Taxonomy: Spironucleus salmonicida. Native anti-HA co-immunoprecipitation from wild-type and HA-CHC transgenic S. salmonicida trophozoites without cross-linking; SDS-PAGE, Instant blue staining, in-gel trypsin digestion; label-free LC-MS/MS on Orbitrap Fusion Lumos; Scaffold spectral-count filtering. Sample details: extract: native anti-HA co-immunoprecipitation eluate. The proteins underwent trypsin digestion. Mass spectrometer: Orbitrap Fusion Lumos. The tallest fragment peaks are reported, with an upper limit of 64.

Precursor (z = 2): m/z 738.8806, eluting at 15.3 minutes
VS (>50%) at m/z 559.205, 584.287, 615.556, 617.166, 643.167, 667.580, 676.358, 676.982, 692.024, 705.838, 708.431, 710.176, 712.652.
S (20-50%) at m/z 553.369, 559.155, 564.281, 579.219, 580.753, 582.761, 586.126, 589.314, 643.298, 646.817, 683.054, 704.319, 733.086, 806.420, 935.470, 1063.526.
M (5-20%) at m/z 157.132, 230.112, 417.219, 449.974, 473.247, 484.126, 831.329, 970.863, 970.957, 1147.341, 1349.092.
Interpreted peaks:
417.219 y3+ +NQR
564.281 y4+ +F
806.420 y6+ +KN
935.470 y7+ +E
1063.526 y8+ +Q
646.817 y10++ +TQ
157.132 a2+
Leading candidate: ALTQQEKNFNQR
ID confidence: 0.90
Molecular formula: C62H101N21O21 | Calculated mass: 1475.7481 Da | Share of listed intensity explained: 13% | Cleavages seen: 6 of 11 | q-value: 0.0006 | Order not shown by the fragments: A1-L2, T3-Q4, K7-N8, N10-R12